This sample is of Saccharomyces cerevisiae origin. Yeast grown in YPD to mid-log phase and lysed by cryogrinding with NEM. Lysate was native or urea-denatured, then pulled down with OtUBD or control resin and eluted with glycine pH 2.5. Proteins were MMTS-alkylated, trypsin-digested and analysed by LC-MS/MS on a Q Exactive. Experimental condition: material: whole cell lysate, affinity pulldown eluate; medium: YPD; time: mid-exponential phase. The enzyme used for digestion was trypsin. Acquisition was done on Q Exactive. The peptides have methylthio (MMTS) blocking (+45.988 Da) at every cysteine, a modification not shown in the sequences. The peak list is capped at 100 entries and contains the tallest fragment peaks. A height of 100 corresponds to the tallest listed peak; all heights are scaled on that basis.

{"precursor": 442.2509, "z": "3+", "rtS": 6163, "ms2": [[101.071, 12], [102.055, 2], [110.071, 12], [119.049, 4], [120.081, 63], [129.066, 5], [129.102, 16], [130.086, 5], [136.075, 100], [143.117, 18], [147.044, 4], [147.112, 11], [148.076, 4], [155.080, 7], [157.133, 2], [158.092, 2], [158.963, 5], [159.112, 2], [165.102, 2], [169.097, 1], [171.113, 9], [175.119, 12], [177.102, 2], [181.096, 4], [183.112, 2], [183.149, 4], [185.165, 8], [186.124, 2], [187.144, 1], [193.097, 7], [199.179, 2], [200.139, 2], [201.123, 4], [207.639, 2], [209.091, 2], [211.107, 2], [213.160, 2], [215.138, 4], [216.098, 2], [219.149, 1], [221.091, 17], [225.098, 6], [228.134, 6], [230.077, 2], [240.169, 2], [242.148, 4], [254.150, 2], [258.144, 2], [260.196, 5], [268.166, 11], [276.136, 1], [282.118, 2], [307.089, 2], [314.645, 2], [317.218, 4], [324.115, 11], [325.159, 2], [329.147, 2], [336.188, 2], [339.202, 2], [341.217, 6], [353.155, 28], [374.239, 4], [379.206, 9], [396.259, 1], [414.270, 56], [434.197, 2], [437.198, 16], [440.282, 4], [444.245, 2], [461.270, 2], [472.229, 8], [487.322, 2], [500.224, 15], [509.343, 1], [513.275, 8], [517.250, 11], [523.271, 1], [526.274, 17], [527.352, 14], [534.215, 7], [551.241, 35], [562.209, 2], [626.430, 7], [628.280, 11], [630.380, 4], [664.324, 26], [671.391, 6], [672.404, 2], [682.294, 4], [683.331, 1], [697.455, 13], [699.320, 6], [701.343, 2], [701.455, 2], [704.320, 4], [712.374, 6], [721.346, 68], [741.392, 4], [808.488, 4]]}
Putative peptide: HSGAFQAVLPGLK
Probability: 99%
Modifications: none; Elemental formula: C61H97N17O16; Monoisotopic mass: 1323.7299 Da; Error: +0.7 ppm; Intensity explained: 37%; Backbone bonds with an ion: 11 of 12; From protein: tRNA (32-2'-O)-methyltransferase regulator TRM732 (TRM732, Q03496); Protein positions: 702-714; Organism: Saccharomyces cerevisiae; Precursor neutral mass: 1323.731 Da; Stretches of unproven order: H1-S2
Fragment annotation: 147.112 y(1), 260.196 y(2), 317.218 y(3), 159.112 y(3) 2+, 414.270 y(4), 207.639 y(4) 2+, 527.352 y(5), 697.455 y(7), 225.098 b(2), 282.118 b(3), 353.155 b(4), 500.224 b(5), 628.280 b(6), 314.645 b(6) 2+, 699.320 b(7), 129.102 y(1)-H2O, 130.086 y(1)-NH3, 396.259 y(4)-H2O, 808.488 y(8)-NH3, 682.294 b(7)-NH3, 325.159 a(4), 472.229 a(5), 216.098 internal SGA, 268.166 internal LPG, 276.136 internal GAF, 101.071 imm. Q, 110.071 imm. H, 120.081 imm. F